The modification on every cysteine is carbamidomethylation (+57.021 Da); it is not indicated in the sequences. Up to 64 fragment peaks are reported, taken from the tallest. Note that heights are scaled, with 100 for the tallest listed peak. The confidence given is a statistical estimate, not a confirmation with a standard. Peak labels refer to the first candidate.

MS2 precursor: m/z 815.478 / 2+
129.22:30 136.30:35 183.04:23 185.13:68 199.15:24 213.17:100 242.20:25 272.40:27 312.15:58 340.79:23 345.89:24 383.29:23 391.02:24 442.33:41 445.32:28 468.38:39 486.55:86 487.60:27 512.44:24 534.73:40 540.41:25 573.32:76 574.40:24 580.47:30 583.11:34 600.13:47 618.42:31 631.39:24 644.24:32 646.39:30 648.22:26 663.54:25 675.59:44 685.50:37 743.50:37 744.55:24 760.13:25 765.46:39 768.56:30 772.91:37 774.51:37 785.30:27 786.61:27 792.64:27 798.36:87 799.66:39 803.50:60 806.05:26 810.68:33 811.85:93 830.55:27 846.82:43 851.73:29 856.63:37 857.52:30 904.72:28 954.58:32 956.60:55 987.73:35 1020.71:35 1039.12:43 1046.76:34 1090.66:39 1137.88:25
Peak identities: 573.32 [y5], 743.50 [y7], 856.63 [y8], 1090.66 [y10], 213.17 [b2], 312.15 [b3], 540.41 [b5], 774.51 [b7], 129.22 [y1-H2O], 185.13 [a2], 383.29 [a4], 512.44 [a5], 136.30 [imm(Y)], 574.40 [y5 M+1]
Potential peptides:
- VLVVEAYIAVSPLEK, probability 99%
Modifications: none; Molecular formula: C77H128N16O22; Matched intensity: 26%; Cleavages seen: 6 of 14; Neutral mass: 1628.941 Da

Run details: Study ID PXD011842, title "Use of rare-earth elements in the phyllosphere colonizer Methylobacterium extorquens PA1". Sample source (organism): Methylorubrum extorquens PA1. Sample details: strain: PA1; material: bacterial cells; setting: in planta (Arabidopsis thaliana phyllosphere). Proteins were cut into peptides with trypsin. Spectra were acquired by HCD fragmentation; the instrument was Orbitrap Fusion. Fragment tolerance: 0.5 m/z.